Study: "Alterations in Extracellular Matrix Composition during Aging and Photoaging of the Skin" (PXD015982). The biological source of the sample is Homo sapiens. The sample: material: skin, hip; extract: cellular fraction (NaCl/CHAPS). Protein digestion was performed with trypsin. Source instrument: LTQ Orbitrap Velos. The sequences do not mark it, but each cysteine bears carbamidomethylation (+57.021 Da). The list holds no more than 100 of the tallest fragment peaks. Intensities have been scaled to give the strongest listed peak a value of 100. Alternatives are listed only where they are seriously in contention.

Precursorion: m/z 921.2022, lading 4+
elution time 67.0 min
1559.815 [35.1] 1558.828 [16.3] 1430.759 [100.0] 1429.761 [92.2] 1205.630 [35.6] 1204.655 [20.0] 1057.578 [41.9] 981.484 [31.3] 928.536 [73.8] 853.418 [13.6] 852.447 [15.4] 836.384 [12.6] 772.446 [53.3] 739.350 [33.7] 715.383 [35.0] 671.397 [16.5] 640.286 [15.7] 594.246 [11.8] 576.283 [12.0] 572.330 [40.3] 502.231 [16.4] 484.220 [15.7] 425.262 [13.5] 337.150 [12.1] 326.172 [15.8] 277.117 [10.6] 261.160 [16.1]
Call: GM[+15.9949]NALHVLEM[+15.9949]SANPLDNNGIEPGAFEGVTVFHIR
Certainty: fairly confident
Mods: oxidation on M2 and oxidation on M10
Calculated mass: 3680.7716 Da
Error: +2.2 ppm
Intensity explained: 78%
Bonds covered: 12 of 33
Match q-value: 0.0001
Protein: Asporin (ASPN, Q9BXN1)
Protein positions: 193-226
Stretches of unproven order: G1-H6, M10-E21, P22-A24, G27-V28, H32-R34
Assigned peaks:
m/z 425.262: y(3)
m/z 572.330: y(4)
m/z 671.397: y(5)
m/z 772.446: y(6)
m/z 928.536: y(8)
m/z 1057.578: y(9)
m/z 1204.655: y(10)
m/z 1429.761: y(13)
m/z 715.383: y(13)^2
m/z 640.286: b(6)
m/z 739.350: b(7)
m/z 852.447: b(8)
m/z 981.484: b(9)
m/z 277.117: FE internal
m/z 326.172: PLD internal
m/z 502.231: PGAFE internal
m/z 1430.759: y(13)+i